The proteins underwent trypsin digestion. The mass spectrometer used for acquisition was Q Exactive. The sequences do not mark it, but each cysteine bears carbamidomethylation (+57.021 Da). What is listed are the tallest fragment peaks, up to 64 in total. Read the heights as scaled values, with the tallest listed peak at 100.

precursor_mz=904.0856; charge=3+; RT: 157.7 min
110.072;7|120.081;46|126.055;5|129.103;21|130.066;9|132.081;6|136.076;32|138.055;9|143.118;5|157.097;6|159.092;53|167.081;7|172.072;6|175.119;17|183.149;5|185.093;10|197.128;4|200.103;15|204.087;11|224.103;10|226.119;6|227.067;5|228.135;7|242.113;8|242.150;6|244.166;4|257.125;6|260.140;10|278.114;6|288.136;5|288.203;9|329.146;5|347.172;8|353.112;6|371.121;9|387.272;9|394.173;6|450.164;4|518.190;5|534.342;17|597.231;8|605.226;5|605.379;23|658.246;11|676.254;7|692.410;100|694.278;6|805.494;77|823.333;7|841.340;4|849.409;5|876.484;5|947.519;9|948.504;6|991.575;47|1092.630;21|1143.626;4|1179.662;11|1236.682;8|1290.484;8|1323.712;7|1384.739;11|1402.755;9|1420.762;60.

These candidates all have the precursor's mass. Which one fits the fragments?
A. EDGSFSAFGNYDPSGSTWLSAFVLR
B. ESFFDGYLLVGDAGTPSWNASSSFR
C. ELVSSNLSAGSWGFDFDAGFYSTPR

EDGSFSAFGNYDPSGSTWLSAFVLR (A). b and y ions with a match: 16 for A, 1 for B and 1 for C.

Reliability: 99%
Explained peaks:
175.119,y1
288.203,y2
387.272,y3
534.342,y4
605.379,y5
692.410,y6
805.494,y7
991.575,y8
1092.630,y9
1179.662,y10
1236.682,y11
1323.712,y12
1420.762,y13
694.278,b7
841.340,b8
1290.484,b12
1402.755,y13-H2O
227.067,b2-H2O
371.121,b4-H2O
518.190,b5-H2O
605.226,b6-H2O
676.254,b7-H2O
823.333,b8-H2O
157.097,int PS-CO
167.081,int PS-H2O
172.072,int GN
185.093,int PS
224.103,int PSG-H2O
242.113,int PSG
260.140,int TW-CO
278.114,int NY
288.136,int TW
329.146,int PSGS
450.164,int GNYD
120.081,immonium F
136.076,immonium Y
159.092,immonium W